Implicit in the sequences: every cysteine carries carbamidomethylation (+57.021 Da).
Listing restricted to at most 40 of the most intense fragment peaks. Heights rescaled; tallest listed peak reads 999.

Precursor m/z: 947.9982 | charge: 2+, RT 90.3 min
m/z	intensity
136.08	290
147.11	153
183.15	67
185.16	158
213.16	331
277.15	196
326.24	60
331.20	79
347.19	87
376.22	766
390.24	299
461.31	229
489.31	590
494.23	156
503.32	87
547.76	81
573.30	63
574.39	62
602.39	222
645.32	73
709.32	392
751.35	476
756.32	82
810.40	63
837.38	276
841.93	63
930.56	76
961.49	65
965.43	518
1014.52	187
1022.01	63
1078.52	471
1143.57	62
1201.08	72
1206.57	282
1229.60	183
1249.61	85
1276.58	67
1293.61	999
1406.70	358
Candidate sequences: {"VLYLLSQLQQSQM[+15.9949]AEK": "confident, 99%"}
Chemical formula: C83H139N21O27S
Cleavages seen: 12 of 15
Taxon: Homo sapiens
Precursor neutral mass: 1893.982 Da
Order not fixed by the main ion series: V1-L2, S11-Q12, A14-E15
Fragment annotation:
136.08	290	imm(Y)
147.11	153	y1
183.15	67	unknown
185.16	158	a2
213.16	331	b2
277.15	196	internal LY
326.24	60	unknown
331.20	79	unknown
347.19	87	y3
376.22	766	b3
390.24	299	internal LYL
461.31	229	a4
489.31	590	b4
494.23	156	y4
503.32	87	internal LYLL
547.76	81	unknown
573.30	63	unknown
574.39	62	a5
602.39	222	b5
645.32	73	y6-CH4SO
709.32	392	y6
751.35	476	unknown
756.32	82	unknown
810.40	63	unknown
837.38	276	y7
841.93	63	y14 2+
930.56	76	b8
961.49	65	unknown
965.43	518	y8
1014.52	187	y9-CH4SO
1022.01	63	unknown
1078.52	471	y9
1143.57	62	unknown
1201.08	72	unknown
1206.57	282	y10
1229.60	183	unknown
1249.61	85	unknown
1276.58	67	y11-NH3
1293.61	999	y11
1406.70	358	y12

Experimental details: Sample species: Homo sapiens. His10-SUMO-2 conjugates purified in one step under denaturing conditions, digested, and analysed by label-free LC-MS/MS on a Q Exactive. Sample details: strain: U2OS; treatment: hydroxyurea; time: 2 h; extract: His10-SUMO-2 conjugate purification (denaturing). For digestion, trypsin was used. Peptide fragmentation: HCD.